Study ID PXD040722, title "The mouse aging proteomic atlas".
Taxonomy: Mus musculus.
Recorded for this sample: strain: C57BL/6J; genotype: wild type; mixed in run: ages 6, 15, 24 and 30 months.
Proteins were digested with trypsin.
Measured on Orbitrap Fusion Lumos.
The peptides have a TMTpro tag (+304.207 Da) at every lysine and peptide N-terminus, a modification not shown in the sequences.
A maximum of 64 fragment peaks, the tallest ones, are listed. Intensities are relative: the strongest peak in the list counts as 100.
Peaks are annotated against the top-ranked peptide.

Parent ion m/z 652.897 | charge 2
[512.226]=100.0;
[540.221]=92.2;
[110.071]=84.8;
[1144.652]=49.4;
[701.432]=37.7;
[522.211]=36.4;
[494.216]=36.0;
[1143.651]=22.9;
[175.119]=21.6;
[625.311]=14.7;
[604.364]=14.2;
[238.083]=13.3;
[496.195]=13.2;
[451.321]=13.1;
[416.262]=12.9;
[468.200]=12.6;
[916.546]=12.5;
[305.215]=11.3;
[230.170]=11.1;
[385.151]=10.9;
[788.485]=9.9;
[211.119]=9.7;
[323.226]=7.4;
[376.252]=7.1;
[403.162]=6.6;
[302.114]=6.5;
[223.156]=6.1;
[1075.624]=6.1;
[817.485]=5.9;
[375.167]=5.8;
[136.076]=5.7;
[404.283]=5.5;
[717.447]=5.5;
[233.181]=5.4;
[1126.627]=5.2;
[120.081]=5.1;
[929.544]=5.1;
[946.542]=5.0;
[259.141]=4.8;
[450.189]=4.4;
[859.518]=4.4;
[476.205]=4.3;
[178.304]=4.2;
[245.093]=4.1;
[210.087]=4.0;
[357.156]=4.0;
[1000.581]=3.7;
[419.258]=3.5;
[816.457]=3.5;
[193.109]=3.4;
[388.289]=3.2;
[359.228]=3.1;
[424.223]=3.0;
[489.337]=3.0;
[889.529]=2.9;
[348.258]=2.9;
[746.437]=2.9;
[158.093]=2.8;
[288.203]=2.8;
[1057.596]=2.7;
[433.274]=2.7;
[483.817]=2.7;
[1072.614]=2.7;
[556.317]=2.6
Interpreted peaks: 701.43 y7; 175.12 y1; 604.36 b3; 916.55 b7; 305.22 intact tag; 788.49 b5; 376.25 b1; 717.45 b4; 929.54 y9; 259.14 y2-NH3; 859.52 b6; 816.46 y8; 489.34 b2; 348.26 a1; 158.09 y1-NH3
Call: ALDLAAGITR, confident
Modifications: only the fixed ones
Formula: C51[13C]7H102N14[15N]2O17
Monoisotopic mass: 1303.7784 Da
Share of listed intensity explained: 18%
Observed mass: 1303.779 Da